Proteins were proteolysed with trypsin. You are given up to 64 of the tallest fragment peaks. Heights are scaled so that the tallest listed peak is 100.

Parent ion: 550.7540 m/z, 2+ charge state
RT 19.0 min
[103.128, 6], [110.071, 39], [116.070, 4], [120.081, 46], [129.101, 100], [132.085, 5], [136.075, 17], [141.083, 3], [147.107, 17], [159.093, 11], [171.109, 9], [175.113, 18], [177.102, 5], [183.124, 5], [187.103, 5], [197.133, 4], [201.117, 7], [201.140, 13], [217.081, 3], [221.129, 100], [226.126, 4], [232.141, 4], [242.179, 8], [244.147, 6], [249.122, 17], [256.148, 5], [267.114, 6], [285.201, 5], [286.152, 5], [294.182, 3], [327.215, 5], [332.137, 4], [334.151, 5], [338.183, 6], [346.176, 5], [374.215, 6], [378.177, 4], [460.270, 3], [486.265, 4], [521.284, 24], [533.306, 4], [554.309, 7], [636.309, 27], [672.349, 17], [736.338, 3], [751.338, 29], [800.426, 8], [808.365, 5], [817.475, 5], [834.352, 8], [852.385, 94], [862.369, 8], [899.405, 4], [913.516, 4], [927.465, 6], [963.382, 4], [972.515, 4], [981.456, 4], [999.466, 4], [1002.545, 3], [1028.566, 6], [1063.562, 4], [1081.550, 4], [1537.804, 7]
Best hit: TFTDDFAQR, secure, 99%
Modifications: none
Chemical formula: C48H69N13O17
Monoisotopic mass: 1099.4934 Da
Precursor mass error: +0.0 ppm
Share of listed intensity explained: 43%
Bonds covered: 6 of 8
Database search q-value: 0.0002
Precursor neutral mass: 1099.493 Da
Termini: one end was not made by the enzyme
Peak identities: imm(F) at 120.081, int. TD at 217.081, a2 at 221.129, b2 at 249.122, y2-NH3 at 286.152, y3 at 374.215, y4 at 521.284, y5 at 636.309, y6 at 751.338, y7 at 852.385, y8 at 999.466